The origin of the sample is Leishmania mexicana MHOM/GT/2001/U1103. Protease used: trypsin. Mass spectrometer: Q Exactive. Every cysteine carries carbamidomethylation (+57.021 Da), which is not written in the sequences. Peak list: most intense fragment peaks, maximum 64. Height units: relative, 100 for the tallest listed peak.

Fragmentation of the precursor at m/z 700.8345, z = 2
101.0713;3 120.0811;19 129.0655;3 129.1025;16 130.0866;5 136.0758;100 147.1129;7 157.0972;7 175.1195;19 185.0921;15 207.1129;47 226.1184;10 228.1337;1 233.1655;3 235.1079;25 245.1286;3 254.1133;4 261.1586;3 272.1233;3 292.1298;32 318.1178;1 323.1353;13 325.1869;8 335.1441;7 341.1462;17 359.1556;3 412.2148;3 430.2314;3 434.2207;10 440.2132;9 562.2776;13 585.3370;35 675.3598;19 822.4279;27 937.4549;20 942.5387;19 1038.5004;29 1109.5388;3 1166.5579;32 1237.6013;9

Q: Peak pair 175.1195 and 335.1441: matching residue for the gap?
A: The difference is 160.0246, which corresponds to cysteine (C) with carbamidomethylation, residue mass 160.0306.

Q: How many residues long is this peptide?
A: Residue count: 12.

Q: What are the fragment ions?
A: 101.0713 immonium Q, 120.0811 immonium F, 129.0655 AG internal, 136.0758 immonium Y, 175.1195 y1, 207.1129 a2, 228.1337 QV internal, 233.1655 FL-CO internal, 235.1079 b2, 261.1586 FL internal, 292.1298 b3, 318.1178 y2-NH3, 335.1441 y2, 434.2207 y3, 562.2776 y4, 675.3598 y5, 822.4279 y6, 937.4549 y7, 1038.5004 y8, 1109.5388 y9, 1166.5579 y10, 1237.6013 y11

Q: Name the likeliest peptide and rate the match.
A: YAGATDFLQVCR, probability 99%
Likely also present: SPSSVPFLPQVNK (2+), giving 147.1129 y1, 185.0921 b2, 272.1233 b3, 359.1556 b4, 585.3370 y5, 942.5387 y8